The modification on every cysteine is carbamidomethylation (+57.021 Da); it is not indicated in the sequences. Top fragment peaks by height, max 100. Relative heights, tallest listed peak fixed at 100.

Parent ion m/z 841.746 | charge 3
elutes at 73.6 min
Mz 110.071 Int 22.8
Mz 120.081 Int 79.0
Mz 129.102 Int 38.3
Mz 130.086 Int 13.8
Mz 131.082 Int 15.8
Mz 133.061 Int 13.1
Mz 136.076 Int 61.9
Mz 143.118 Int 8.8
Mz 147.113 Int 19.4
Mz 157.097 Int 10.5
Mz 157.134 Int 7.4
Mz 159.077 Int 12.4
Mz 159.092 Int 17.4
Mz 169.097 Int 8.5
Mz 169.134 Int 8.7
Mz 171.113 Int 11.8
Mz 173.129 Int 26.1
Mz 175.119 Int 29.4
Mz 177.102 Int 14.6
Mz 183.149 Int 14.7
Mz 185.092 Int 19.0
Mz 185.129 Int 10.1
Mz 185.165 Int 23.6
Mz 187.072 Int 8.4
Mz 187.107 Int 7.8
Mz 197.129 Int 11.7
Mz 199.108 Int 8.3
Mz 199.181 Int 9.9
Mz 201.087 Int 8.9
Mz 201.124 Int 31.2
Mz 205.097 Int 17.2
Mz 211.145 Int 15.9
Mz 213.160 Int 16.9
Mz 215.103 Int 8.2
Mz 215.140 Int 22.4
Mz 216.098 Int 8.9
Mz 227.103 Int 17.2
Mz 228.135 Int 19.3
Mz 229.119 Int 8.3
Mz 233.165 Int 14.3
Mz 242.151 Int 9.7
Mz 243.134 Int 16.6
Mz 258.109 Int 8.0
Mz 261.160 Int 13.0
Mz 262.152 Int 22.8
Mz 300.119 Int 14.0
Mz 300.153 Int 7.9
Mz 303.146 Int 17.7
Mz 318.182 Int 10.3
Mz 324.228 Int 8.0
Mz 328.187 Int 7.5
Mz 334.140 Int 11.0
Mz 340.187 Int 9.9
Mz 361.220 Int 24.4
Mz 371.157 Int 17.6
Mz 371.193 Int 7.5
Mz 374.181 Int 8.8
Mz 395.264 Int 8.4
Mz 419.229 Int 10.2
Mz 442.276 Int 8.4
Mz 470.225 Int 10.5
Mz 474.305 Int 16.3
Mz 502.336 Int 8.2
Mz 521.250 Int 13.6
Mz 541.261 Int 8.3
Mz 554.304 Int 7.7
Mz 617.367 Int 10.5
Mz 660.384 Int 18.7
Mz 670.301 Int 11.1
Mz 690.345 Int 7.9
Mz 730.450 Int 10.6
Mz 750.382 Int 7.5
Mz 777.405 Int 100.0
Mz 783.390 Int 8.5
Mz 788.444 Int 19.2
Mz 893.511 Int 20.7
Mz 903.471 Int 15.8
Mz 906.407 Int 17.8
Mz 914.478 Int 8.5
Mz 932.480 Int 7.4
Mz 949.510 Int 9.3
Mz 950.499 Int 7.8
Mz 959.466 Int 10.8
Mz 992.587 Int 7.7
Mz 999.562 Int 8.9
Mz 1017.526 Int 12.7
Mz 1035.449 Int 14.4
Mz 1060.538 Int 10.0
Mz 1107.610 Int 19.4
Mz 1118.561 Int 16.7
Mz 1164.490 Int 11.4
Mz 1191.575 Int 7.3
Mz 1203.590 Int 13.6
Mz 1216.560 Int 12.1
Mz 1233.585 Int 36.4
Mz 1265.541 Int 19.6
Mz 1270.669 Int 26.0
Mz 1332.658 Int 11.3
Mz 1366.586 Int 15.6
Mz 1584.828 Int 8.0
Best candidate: VLTNFDLEQMVDTNDQWIVSR (confidence 99%)
Matched intensity: 25%; Order not fixed by the main ion series: V1-L2, T3-D6, L7-E8, T13-N14
Identified fragments: 120.081 [immonium F], 159.092 [immonium W], 175.119 [y1], 185.165 [a2], 213.160 [b2], 262.152 [y2], 361.220 [y3], 371.193 [internal LEQ], 474.305 [y4], 660.384 [y5], 690.345 [b6], 788.444 [y6], 903.471 [y7], 932.480 [b8], 1060.538 [b9], 1118.561 [y9], 1191.575 [b10], 1216.560 [y10-NH3], 1233.585 [y10], 1332.658 [y11]

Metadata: The protease here was trypsin. MS instrument: Orbitrap Exploris 480 | fragmentation: HCD.